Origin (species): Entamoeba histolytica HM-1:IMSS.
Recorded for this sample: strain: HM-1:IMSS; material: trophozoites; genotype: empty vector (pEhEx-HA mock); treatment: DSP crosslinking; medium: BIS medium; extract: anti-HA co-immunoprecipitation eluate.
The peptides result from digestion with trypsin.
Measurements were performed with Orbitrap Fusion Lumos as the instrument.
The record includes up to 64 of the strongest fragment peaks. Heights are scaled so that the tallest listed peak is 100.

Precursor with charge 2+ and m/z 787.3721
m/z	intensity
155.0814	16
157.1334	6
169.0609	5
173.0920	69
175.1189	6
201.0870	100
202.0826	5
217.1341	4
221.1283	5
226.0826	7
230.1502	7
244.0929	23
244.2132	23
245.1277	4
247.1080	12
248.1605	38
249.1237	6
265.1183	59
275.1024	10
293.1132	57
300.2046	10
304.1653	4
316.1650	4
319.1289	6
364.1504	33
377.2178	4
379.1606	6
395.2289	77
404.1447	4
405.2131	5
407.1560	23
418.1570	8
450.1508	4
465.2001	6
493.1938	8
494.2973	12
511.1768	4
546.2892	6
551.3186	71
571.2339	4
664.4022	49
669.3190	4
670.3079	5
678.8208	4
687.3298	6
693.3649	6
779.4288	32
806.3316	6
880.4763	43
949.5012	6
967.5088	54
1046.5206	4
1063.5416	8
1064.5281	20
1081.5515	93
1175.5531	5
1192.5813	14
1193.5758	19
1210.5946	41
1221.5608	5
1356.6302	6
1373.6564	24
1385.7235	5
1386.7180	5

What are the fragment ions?
| m/z | ion |
|---|---|
| 248.16 | y2 |
| 395.23 | y3 |
| 494.30 | y4 |
| 551.32 | y5 |
| 664.40 | y6 |
| 779.43 | y7 |
| 880.48 | y8 |
| 967.51 | y9 |
| 1081.55 | y10 |
| 1210.59 | y11 |
| 1373.66 | y12 |
| 687.33 | y12++ |
| 201.09 | b2 |
| 364.15 | b3 |
| 493.19 | b4 |
| 230.15 | y2-H2O |
| 377.22 | y3-H2O |
| 949.50 | y9-H2O |
| 1063.54 | y10-H2O |
| 1064.53 | y10-NH3 |
| 1192.58 | y11-H2O |
| 1193.58 | y11-NH3 |
| 1356.63 | y12-NH3 |
| 678.82 | y12-NH3++ |
| 173.09 | a2 |
| 465.20 | a4 |
| 202.08 | internal NS |
| 221.13 | internal FT-CO |
| 226.08 | internal EN-H2O |
| 244.09 | internal EN |
| 249.12 | internal FT |
| 265.12 | internal EY-CO |
| 275.10 | internal EY-H2O |
| 293.11 | internal EY |
| 304.17 | internal GVF |
| 405.21 | internal GVFT |
| 407.16 | internal YEN |
| 418.16 | internal NSTD |

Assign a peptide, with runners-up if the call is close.
AEYENSTDIGVFTK
Assignment confidence: 0.99
Alternatives: n/a

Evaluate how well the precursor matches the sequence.
The theoretical value, m/z 787.3727, yields a relative error of -0.7 ppm.

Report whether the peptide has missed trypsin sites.
Zero.